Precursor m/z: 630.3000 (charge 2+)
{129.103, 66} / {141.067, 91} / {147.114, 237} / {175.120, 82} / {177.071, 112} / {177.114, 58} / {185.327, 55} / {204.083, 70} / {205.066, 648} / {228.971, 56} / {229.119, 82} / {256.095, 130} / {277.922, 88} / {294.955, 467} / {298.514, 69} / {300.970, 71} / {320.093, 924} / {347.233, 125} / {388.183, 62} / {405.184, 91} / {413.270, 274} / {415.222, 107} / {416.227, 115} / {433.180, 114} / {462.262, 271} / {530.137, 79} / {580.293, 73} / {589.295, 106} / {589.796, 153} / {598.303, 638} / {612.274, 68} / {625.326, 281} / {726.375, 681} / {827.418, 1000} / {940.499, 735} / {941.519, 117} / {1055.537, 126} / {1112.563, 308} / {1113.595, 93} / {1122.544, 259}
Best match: M(+15.99)GDLTTYDTVK
Confidence: 0.99
PTMs: oxidation on M1 | Mass error: +8.2 ppm | Matched intensity: 73% | Species: Homo sapiens
What each peak is: y1 at 147.114 | y3 at 347.233 | y4 at 462.262 | y5 at 625.326 | y6 at 726.375 | y7 at 827.418 | y8 at 940.499 | y9 at 1055.537 | y10 at 1112.563 | b2 at 205.066 | b3 at 320.093 | b4 at 433.180 | y1-H2O at 129.103 | b2-CH4SO at 141.067 | b3-CH4SO at 256.095 | a2 at 177.071 | a4 at 405.184 | precursor-CH4SO^2 at 598.303 | int DL at 229.119

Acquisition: The analysed material came from Homo sapiens. The method of fragmentation was HCD.